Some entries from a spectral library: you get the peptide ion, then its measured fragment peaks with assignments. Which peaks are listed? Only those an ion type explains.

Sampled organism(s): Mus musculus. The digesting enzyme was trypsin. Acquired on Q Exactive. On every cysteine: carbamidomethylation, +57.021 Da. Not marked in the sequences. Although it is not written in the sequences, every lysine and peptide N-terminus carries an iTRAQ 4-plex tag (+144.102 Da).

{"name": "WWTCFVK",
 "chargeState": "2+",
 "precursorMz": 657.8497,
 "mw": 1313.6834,
 "peak_mz": [120.081, 145.108, 159.092, 262.086, 280.111, 291.215, 303.194, 308.106, 331.189, 390.284, 409.154, 430.154, 448.164, 517.267, 537.352, 600.304, 697.383, 750.353, 778.346, 798.431, 925.418, 966.499, 984.510],
 "h": [25, 50, 15, 8, 5, 100, 8, 5, 39, 50, 8, 5, 5, 6, 30, 11, 37, 4, 7, 50, 5, 5, 43],
 "annotation": ["Imm-F", "cleaved tag", "Imm-W", "TC internal", "CF-CO internal", "y1", "a1", "CF internal", "b1", "y2", "TCF internal", "WTC-H2O internal", "WTC internal", "b2", "y3", "b3-H2O", "y4", "a4", "b4", "y5", "b5", "y6-H2O", "y6"]}
Posterior probability: 99%